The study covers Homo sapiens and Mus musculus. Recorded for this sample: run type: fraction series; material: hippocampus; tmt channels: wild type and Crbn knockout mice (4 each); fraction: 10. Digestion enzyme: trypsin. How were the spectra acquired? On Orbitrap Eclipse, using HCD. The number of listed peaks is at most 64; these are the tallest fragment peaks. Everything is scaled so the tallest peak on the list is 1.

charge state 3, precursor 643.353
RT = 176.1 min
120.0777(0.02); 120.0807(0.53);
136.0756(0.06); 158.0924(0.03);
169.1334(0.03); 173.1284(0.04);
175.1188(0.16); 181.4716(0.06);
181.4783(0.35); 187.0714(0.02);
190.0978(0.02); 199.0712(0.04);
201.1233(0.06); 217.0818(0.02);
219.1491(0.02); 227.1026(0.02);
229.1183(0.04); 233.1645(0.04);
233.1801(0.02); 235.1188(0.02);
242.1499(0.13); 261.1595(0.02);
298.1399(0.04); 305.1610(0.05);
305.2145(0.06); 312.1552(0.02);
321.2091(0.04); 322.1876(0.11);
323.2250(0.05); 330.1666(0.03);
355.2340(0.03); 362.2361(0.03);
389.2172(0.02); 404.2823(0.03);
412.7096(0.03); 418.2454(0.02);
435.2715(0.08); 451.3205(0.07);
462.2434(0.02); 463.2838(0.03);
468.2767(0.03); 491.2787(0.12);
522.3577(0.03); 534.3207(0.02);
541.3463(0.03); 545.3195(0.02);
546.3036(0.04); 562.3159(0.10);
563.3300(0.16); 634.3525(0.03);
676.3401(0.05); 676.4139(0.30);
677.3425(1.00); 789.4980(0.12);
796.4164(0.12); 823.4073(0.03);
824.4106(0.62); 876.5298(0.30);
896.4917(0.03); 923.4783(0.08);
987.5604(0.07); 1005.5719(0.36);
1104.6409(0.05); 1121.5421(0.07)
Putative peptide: [TMTpro]-GEADFVESLLQLFR [high, 99%]
Mods: a TMTpro tag on the N-terminus; Bond coverage: 13 of 13; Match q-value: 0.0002; Measured neutral mass: 1927.037 Da
Identified fragments:
| m/z | ion |
|---|---|
| 677.3425 | b4 |
| 824.4106 | b5 |
| 120.0807 | imm. F |
| 1005.5719 | y8 |
| 876.5298 | y7 |
| 676.4139 | y5 |
| 175.1188 | y1 |
| 563.3300 | y4 |
| 242.1499 | int. LQ |
| 491.2787 | b2 |
| 789.4980 | y6 |
| 796.4164 | a5 |
| 322.1876 | y2 |
| 562.3159 | b3 |
| 435.2715 | y3 |
| 923.4783 | b6 |
| 1121.5421 | b8-H2O |
| 987.5604 | y8-H2O |
| 201.1233 | int. SL |
| 305.2145 | cleaved tag |
| 305.1610 | y2-NH3 |
| 1104.6409 | y9 |
| 546.3036 | y4-NH3 |
| 199.0712 | int. ES-H2O |
| 229.1183 | int. VE |
| 233.1645 | int. LF-CO |
| 173.1284 | int. SL-CO |
| 158.0924 | y1-NH3 |
| 362.2361 | b1 |
| 330.1666 | int. ESL |
| 355.2340 | int. LLQ |
| 463.2838 | a2 |
| 312.1552 | int. ESL-H2O |
| 217.0818 | int. ES |
| 418.2454 | y3-NH3 |
| 261.1595 | int. LF |
| 389.2172 | int. QLF |
| 187.0714 | int. AD |
| 545.3195 | y4-H2O |
| 534.3207 | a3 |